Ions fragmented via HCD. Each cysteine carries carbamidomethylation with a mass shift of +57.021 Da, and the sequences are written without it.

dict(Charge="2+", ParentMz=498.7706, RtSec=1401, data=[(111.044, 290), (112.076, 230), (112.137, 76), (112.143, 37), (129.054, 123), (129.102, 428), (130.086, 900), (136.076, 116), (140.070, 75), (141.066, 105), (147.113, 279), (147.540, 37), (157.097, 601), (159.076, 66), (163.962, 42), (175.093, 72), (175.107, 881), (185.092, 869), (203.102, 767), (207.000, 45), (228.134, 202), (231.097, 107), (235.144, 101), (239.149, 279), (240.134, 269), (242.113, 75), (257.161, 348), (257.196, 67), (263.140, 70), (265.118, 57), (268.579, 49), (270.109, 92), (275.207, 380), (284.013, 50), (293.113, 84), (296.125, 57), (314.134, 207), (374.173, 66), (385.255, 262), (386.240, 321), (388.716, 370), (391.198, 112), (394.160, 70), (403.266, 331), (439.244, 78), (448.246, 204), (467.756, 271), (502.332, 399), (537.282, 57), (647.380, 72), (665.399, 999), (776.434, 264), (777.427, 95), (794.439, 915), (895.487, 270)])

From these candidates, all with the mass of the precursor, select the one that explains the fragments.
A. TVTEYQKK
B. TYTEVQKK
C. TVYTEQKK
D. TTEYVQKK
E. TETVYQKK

D, TTEYVQKK.

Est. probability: 99%
Peaks accounted for:
129.102  y1-18
130.086  y1-17
136.076  immonium Y
147.113  y1
175.107  a2
185.092  b2-18
203.102  b2
228.134  int(VQ)
231.097  int(TE)
235.144  int(YV-28)
257.161  int(QK)
257.196  y2-18
263.140  int(YV)
265.118  int(EY-28)
275.207  y2
293.113  int(EY)
314.134  b3-18
385.255  y3-18
386.240  y3-17
388.716  y6-18(2+)
391.198  int(YVQ)
394.160  int(TEY)
403.266  y3
439.244  y7-18(2+)
448.246  y7(2+)
502.332  y4
665.399  y5
776.434  y6-18
794.439  y6
895.487  y7